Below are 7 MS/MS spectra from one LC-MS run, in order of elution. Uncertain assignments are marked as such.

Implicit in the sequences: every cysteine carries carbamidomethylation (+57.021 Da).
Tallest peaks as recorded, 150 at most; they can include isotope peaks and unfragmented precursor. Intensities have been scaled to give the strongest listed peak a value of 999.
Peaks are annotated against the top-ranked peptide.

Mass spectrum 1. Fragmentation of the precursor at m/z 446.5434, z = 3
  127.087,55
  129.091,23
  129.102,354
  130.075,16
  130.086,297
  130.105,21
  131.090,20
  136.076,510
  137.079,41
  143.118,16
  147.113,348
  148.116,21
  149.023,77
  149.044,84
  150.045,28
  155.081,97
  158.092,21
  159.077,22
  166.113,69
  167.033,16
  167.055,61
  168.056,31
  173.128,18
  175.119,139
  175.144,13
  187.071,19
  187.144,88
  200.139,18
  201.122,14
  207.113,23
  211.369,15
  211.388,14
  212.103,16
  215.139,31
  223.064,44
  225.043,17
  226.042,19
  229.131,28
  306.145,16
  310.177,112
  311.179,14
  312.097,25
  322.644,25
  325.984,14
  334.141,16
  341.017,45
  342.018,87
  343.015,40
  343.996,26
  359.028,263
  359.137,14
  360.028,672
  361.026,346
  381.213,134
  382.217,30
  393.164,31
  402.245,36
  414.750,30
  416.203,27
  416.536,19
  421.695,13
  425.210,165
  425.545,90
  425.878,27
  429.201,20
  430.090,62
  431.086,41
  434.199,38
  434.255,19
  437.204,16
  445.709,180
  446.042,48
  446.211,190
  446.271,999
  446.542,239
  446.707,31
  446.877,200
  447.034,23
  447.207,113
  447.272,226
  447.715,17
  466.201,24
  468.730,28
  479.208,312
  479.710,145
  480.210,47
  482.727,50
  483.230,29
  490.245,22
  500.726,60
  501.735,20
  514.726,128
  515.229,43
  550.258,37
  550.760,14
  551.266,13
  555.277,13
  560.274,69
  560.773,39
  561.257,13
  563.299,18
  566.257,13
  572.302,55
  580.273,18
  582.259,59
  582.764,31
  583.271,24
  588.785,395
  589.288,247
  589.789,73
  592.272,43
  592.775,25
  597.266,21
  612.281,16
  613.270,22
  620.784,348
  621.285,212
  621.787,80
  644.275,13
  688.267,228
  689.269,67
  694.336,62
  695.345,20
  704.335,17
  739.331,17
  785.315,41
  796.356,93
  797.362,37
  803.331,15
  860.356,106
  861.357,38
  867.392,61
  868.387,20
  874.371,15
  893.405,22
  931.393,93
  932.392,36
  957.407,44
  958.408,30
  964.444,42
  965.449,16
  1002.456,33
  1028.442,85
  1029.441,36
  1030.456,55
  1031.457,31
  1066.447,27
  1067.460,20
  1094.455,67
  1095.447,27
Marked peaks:
- y(1), 147.113
- y(2), 310.177
- y(3), 381.213
- y(6), 694.336
- y(8)^2, 490.245
- y(10)^2, 592.272
- y(11)^2, 620.784
- b(2), 155.081
- b(3), 212.103
- b(4), 359.137
- b(6), 644.275
- b(6)^2, 322.644
- b(8)^2, 421.695
- b(9), 957.407
- b(9)^2, 479.208
- b(10), 1028.442
- b(10)^2, 514.726
- y(1)-18, 129.102
- y(1)-17, 130.086
- y(10)-64^2, 560.274
- y(11)-64^2, 588.785
- b(9)-64, 893.405
- b(10)-64, 964.444
- a(2), 127.087
- precursor-64^3, 425.210
- precursor^3, 446.542
- immonium Y, 136.076
- y(1)-18 isotope, 130.105
- y(1)-17 isotope, 131.090
- immonium Y isotope, 137.079
- y(1) isotope, 148.116
- y(2) isotope, 311.179
- y(3) isotope, 382.217
- precursor-64^3 isotope, 425.545
- precursor-64^3 2nd isotope, 425.878
- precursor^3 isotope, 446.877
- precursor^3 2nd isotope, 447.207
- b(9)^2 isotope, 479.710
- b(9)^2 2nd isotope, 480.210
- b(10)^2 isotope, 515.229
- y(10)-64^2 isotope, 560.773
- y(11)-64^2 isotope, 589.288
- y(11)-64^2 2nd isotope, 589.789
- y(10)^2 isotope, 592.775
- y(11)^2 isotope, 621.285
- y(11)^2 2nd isotope, 621.787
- y(6) isotope, 695.345
- b(9) isotope, 958.408
- b(10)-64 isotope, 965.449
- b(10) isotope, 1029.441
Sequences that fit:
#1 PGGM[+15.9949]ERPTDAYK	very strong
Monoisotopic mass: 1336.6082 Da; Precursor mass error: +0.2 ppm; Bond coverage: 9 of 11

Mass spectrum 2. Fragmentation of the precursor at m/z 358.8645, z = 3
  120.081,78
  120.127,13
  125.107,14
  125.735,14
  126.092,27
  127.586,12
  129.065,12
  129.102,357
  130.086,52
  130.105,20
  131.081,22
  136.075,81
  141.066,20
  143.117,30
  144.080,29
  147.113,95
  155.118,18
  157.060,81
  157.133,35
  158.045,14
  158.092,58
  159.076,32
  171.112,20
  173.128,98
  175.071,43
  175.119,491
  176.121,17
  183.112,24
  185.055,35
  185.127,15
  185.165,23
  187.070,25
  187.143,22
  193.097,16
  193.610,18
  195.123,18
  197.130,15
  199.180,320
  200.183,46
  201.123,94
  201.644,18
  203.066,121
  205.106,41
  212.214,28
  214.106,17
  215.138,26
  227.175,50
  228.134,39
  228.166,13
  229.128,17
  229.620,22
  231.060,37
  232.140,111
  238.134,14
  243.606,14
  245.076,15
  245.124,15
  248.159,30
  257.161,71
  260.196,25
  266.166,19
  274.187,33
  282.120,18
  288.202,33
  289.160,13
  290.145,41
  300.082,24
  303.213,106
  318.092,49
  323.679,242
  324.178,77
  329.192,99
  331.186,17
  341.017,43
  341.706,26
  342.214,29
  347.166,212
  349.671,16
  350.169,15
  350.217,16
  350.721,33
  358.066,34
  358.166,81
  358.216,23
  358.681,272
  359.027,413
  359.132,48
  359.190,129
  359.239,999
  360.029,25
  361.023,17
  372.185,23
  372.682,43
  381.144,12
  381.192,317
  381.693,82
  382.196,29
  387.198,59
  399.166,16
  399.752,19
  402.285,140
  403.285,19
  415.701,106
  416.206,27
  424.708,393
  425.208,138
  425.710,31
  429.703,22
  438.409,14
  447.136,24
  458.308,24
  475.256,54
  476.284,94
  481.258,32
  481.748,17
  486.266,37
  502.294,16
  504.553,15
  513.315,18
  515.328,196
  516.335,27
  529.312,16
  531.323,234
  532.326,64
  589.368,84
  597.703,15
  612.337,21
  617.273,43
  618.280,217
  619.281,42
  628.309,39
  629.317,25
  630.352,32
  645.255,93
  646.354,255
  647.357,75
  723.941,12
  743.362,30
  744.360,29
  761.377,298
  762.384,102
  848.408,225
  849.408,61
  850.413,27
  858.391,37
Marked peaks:
- y(1), 175.119
- y(2), 303.213
- y(3), 402.285
- y(3)^2, 201.644
- y(4), 531.323
- y(4)^2, 266.166
- y(5), 646.354
- y(5)^2, 323.679
- y(6), 761.377
- y(6)^2, 381.192
- y(7), 848.408
- y(7)^2, 424.708
- b(2), 227.175
- y(1)-17, 158.092
- y(4)-18, 513.315
- y(4)-18^2, 257.161
- y(6)-18, 743.362
- y(6)-18^2, 372.185
- y(6)-17^2, 372.682
- y(7)-18^2, 415.701
- a(2), 199.180
- int. LS-28, 173.128
- int. SN[+0.9840]-28, 175.071
- int. LS-18, 183.112
- int. SN[+0.9840]-18, 185.055
- int. LS, 201.123
- int. SN[+0.9840], 203.066
- int. N[+0.9840]D, 231.060
- int. DE, 245.076
- int. SN[+0.9840]D-18, 300.082
- int. SN[+0.9840]D, 318.092
- int. SN[+0.9840]DE, 447.136
- y(1) isotope, 176.121
- a(2) isotope, 200.183
- y(5)^2 isotope, 324.178
- y(6)^2 isotope, 381.693
- y(6)^2 2nd isotope, 382.196
- y(3) isotope, 403.285
- y(7)-18^2 isotope, 416.206
- y(7)^2 isotope, 425.208
- y(7)^2 2nd isotope, 425.710
- y(4) isotope, 532.326
- y(5) isotope, 647.357
- y(6)-18 isotope, 744.360
- y(6) isotope, 762.384
- y(7) isotope, 849.408
- y(7) 2nd isotope, 850.413
Sequences that fit:
#1 ILSN[+0.9840]DEVKR	very strong
Monoisotopic mass: 1073.5717 Da; Precursor mass error: -0.0 ppm; Bond coverage: 7 of 8

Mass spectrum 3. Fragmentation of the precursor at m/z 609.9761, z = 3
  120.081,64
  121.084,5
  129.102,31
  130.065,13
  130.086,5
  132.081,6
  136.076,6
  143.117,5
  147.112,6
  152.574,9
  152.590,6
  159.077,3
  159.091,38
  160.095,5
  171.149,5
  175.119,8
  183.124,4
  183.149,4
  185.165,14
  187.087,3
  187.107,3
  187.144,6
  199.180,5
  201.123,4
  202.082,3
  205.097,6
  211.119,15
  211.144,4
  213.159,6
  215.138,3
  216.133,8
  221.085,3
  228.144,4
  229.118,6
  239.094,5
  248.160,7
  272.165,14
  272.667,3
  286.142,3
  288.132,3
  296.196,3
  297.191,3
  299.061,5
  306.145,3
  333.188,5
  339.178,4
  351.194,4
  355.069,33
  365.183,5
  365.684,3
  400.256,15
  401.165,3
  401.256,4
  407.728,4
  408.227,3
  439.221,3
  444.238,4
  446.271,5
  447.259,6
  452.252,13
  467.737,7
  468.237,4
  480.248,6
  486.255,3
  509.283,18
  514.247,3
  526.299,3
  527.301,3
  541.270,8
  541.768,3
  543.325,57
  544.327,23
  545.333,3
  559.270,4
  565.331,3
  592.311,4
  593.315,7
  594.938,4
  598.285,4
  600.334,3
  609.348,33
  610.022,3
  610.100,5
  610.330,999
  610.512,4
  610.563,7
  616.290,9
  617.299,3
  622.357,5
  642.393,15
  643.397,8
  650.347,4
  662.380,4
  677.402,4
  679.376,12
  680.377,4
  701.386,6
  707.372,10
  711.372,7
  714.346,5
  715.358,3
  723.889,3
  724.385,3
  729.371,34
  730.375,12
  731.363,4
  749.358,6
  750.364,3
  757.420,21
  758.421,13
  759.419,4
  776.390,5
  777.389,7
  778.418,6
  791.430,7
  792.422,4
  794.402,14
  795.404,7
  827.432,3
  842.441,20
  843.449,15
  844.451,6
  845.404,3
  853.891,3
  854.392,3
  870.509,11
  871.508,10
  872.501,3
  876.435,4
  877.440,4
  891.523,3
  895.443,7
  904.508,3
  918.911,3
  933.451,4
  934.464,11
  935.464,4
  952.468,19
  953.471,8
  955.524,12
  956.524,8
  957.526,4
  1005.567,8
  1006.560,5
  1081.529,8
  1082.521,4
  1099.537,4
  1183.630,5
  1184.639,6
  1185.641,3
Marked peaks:
- y(1), 147.112
- y(2), 248.160
- y(4), 452.252
- y(5), 565.331
- y(6), 622.357
- y(7), 679.376
- y(8), 794.402
- y(9), 895.443
- y(10), 952.468
- y(11), 1099.537
- b(2), 216.133
- b(4), 444.238
- b(5), 559.270
- b(6), 616.290
- b(7), 729.371
- b(8), 876.435
- b(9), 933.451
- y(1)-18, 129.102
- y(1)-17, 130.086
- y(8)-18, 776.390
- y(8)-17, 777.389
- y(9)-18, 877.440
- y(9)-18^2, 439.221
- y(10)-18, 934.464
- y(10)-18^2, 467.737
- y(11)-18, 1081.529
- b(3)-18, 297.191
- b(5)-18, 541.270
- b(6)-18, 598.285
- b(7)-18, 711.372
- int. FGT-18, 288.132
- int. FGT, 306.145
- int. VEDG, 401.165
- immonium F, 120.081
- immonium F isotope, 121.084
- y(10)-18^2 isotope, 468.237
- b(6) isotope, 617.299
- y(7) isotope, 680.377
- b(7) isotope, 730.375
- y(8) isotope, 795.404
- y(10)-18 isotope, 935.464
- y(10) isotope, 953.471
Sequences that fit:
#1 SKVEDGIFGTS[+27.9949]GGIGFTK	moderate

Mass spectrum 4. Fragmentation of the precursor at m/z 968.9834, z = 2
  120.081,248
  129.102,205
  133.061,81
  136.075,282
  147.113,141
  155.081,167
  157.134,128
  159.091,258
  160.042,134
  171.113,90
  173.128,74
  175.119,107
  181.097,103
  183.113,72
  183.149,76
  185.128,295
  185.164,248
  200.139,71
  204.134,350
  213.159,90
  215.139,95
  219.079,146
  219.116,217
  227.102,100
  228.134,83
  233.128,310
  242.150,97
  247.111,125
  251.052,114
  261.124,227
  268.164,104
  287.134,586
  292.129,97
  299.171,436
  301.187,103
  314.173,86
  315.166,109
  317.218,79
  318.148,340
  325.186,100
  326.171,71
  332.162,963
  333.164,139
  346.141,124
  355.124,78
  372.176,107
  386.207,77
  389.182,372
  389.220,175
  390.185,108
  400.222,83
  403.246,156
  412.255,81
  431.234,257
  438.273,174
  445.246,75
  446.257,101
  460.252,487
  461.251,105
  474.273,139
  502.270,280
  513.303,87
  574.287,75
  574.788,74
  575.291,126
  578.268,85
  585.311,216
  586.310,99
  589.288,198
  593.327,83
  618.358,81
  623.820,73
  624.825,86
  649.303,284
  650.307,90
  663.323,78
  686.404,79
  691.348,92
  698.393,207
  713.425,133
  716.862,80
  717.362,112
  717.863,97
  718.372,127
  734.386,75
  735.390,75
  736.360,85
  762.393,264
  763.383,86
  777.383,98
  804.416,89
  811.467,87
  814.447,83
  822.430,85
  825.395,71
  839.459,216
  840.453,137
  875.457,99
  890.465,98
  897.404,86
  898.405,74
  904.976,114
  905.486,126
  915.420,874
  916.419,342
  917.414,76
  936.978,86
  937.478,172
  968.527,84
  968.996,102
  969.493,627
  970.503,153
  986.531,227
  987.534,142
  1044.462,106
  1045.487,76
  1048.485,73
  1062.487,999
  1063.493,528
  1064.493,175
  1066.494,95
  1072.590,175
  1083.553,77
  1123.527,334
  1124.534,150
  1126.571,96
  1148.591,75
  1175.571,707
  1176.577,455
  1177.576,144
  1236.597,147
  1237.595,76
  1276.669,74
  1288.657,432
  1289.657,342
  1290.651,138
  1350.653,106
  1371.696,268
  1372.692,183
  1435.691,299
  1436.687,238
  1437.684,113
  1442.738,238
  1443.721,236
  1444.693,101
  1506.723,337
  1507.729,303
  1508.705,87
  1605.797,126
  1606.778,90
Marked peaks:
- y(1), 147.113
- y(2), 204.134
- y(4), 389.220
- y(5), 460.252
- y(6), 589.288
- y(7), 736.360
- y(12), 1435.691
- y(13), 1506.723
- b(2), 185.128
- b(3), 332.162
- b(4), 431.234
- b(5), 502.270
- y(1)-18, 129.102
- y(3)-17, 315.166
- b(3)-64, 268.164
- b(5)-64, 438.273
- a(2), 157.134
- a(5), 474.273
- precursor-64^2, 936.978
- int. AM[+15.9949]V, 318.148
- int. AM[+15.9949]VA, 389.182
- immonium F, 120.081
- immonium Y, 136.075
- b(3) isotope, 333.164
- int. AM[+15.9949]VA isotope, 390.185
- y(5) isotope, 461.251
- precursor-64^2 isotope, 937.478
- y(12) isotope, 1436.687
- y(12) 2nd isotope, 1437.684
- y(13) isotope, 1507.729
Sequences that fit:
#1 LAM[+15.9949]VAM[+31.9898]LIFYFEAGQGK	strong
Monoisotopic mass: 1935.9474 Da; Precursor mass error: +2.5 ppm; Bond coverage: 10 of 16

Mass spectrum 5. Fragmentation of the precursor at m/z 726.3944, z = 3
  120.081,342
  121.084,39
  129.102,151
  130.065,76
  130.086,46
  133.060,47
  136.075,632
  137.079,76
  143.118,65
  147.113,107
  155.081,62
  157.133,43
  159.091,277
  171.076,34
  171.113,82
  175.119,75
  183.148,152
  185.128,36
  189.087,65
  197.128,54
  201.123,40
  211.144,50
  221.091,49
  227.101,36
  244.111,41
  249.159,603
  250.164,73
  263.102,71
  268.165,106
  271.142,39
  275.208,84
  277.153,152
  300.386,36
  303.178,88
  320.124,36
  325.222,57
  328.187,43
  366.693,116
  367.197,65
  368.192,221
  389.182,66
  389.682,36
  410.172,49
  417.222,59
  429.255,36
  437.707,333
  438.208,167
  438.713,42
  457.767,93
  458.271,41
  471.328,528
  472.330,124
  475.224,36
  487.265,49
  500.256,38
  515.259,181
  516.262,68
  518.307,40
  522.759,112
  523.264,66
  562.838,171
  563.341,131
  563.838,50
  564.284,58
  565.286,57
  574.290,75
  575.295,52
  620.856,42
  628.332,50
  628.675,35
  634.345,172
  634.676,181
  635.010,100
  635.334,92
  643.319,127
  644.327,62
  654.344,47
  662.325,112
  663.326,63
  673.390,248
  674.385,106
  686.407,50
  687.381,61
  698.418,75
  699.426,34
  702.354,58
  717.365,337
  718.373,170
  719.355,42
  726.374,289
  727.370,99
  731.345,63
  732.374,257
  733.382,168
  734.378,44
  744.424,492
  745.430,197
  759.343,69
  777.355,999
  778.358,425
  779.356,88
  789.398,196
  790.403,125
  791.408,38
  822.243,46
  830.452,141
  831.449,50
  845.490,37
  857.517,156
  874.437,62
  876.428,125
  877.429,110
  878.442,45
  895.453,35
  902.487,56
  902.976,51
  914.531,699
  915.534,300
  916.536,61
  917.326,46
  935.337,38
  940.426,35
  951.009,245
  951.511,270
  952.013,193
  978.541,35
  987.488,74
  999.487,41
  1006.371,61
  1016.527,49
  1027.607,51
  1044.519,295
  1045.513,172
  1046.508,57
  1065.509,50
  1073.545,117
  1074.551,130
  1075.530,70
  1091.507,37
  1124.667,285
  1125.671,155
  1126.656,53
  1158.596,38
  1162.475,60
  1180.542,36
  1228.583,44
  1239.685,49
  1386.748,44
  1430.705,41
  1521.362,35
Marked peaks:
- y(1), 147.113
- y(2), 275.208
- y(4), 471.328
- y(6), 673.390
- y(7), 744.424
- y(8), 857.517
- y(8)^2, 429.255
- y(9), 914.531
- y(9)^2, 457.767
- y(10), 1027.607
- y(11), 1124.667
- y(11)^2, 562.838
- y(12), 1239.685
- y(13), 1386.748
- y(17)^2, 902.487
- y(18)^2, 951.009
- y(18)^3, 634.345
- b(2), 277.153
- b(13)^2, 717.365
- y(1)-18, 129.102
- y(1)-17, 130.086
- y(6)-18^2, 328.187
- a(2), 249.159
- int. LG-28, 143.118
- int. PG, 155.081
- int. LA-28, 157.133
- int. LG, 171.113
- int. PL-28, 183.148
- int. LA, 185.128
- int. PV, 197.128
- int. PL, 211.144
- int. FD, 263.102
- int. PLG, 268.165
- int. GGK[+27.9949], 271.142
- int. PVK, 325.222
- int. PGGK[+27.9949], 368.192
- int. FFD, 410.172
- int. PGGK[+27.9949]F, 515.259
- int. PGGK[+27.9949]FF, 662.325
- immonium F, 120.081
- immonium Y, 136.075
- immonium F isotope, 121.084
- immonium Y isotope, 137.079
- a(2) isotope, 250.164
- y(9)^2 isotope, 458.271
- y(4) isotope, 472.330
- int. PGGK[+27.9949]F isotope, 516.262
- y(11)^2 isotope, 563.341
- y(11)^2 2nd isotope, 563.838
- y(18)^3 isotope, 634.676
- y(18)^3 2nd isotope, 635.010
- int. PGGK[+27.9949]FF isotope, 663.326
- y(7) isotope, 745.430
- y(9) isotope, 915.534
- y(9) 2nd isotope, 916.536
- y(18)^2 isotope, 951.511
- y(18)^2 2nd isotope, 952.013
- y(11) isotope, 1125.671
Sequences that fit:
#1 LYPGGK[+27.9949]FFDPLGLASDPVKK	strong
Monoisotopic mass: 2176.1568 Da; Precursor mass error: +2.1 ppm; Bond coverage: 13 of 19; Taxon: Arabidopsis thaliana

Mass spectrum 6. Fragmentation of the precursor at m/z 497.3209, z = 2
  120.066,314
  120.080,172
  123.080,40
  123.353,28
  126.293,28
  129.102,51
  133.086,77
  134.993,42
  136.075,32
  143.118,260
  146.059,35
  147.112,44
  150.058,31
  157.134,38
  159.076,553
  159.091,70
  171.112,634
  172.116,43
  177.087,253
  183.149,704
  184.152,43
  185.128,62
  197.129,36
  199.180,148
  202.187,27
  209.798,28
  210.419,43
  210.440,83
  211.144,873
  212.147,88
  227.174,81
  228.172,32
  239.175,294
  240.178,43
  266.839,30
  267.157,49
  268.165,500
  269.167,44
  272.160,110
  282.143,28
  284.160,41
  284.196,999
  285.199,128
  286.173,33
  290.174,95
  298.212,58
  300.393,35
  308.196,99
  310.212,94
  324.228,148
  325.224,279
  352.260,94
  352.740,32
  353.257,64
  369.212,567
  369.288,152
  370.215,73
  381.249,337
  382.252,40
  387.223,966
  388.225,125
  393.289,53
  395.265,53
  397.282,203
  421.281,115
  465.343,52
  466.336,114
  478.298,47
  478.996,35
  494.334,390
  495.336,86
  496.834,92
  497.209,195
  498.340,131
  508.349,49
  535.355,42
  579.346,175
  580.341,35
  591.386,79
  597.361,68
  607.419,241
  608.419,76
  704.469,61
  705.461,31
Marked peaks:
- y(1), 120.066
- y(2), 177.087
- y(3), 290.174
- y(4), 387.223
- y(6), 597.361
- b(2), 171.112
- b(3), 284.196
- b(4), 397.282
- b(5), 494.334
- b(6), 607.419
- b(7), 704.469
- y(2)-18, 159.076
- y(3)-18, 272.160
- y(4)-18, 369.212
- y(6)-18, 579.346
- a(2), 143.118
- a(4), 369.288
- a(5), 466.336
- int. AL-28, 157.134
- int. LP-28, 183.149
- int. AL, 185.128
- int. LL-28, 199.180
- int. LP, 211.144
- int. LL, 227.174
- int. PLG, 268.165
- int. ALL, 298.212
- int. PIP, 308.196
- int. LLP, 324.228
- int. IPLG, 381.249
- int. ALLP, 395.265
- int. LPIP, 421.281
- b(2) isotope, 172.116
- int. LP-28 isotope, 184.152
- int. LP isotope, 212.147
- int. PLG isotope, 269.167
- b(3) isotope, 285.199
- y(4)-18 isotope, 370.215
- int. IPLG isotope, 382.252
- y(4) isotope, 388.225
- b(5) isotope, 495.336
- b(6) isotope, 608.419
Sequences that fit:
#1 VALLPIPLGT	very strong
Monoisotopic mass: 992.6270 Da; Precursor mass error: +0.2 ppm; Bond coverage: 8 of 9

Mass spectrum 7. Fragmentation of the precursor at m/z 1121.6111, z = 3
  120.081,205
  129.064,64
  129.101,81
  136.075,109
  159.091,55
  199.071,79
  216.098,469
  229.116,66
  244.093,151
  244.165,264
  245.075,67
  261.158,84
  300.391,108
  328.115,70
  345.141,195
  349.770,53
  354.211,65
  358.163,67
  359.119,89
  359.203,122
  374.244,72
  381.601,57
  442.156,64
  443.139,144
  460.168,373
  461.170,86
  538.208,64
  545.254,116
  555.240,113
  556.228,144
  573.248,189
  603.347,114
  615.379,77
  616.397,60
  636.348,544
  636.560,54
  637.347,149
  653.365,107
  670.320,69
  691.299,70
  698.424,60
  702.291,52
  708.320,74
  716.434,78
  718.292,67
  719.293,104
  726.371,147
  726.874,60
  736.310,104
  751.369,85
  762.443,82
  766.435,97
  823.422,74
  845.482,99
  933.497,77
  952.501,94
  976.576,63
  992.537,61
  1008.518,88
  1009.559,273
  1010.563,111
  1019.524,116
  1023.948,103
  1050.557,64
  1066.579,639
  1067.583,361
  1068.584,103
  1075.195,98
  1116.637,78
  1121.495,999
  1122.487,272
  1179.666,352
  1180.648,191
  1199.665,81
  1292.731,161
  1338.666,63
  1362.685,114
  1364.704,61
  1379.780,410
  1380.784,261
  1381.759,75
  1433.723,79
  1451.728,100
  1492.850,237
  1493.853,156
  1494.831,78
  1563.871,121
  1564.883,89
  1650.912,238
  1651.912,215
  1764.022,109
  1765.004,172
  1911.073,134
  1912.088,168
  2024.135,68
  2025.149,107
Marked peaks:
- y(2), 244.165
- y(10), 1180.648
- y(16), 1765.004
- y(18), 2025.149
- b(2), 216.098
- b(3), 345.141
- b(4), 460.168
- b(5), 573.248
- b(6), 736.310
- b(12), 1338.666
- b(13), 1451.728
- y(1)-18, 129.101
- y(3)-18, 354.211
- b(2)-17, 199.071
- b(3)-17, 328.115
- b(4)-18, 442.156
- b(4)-17, 443.139
- b(5)-18, 555.240
- b(5)-17, 556.228
- b(6)-17, 719.293
- b(13)-18, 1433.723
- a(5), 545.254
- a(6), 708.320
- int. EDL, 358.163
- int. NED, 359.119
- int. LFL, 374.244
- immonium F, 120.081
- immonium Y, 136.075
- immonium W, 159.091
- b(4) isotope, 461.170
Sequences that fit:
#1 TNEDLYTGALFLLFLSALSLIGGW[+31.9898]LHLQPK	very weak

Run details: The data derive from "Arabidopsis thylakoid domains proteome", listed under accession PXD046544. The sample derives from Arabidopsis thaliana. Protein digestion was performed with trypsin. How were the spectra acquired? On Q Exactive, using HCD.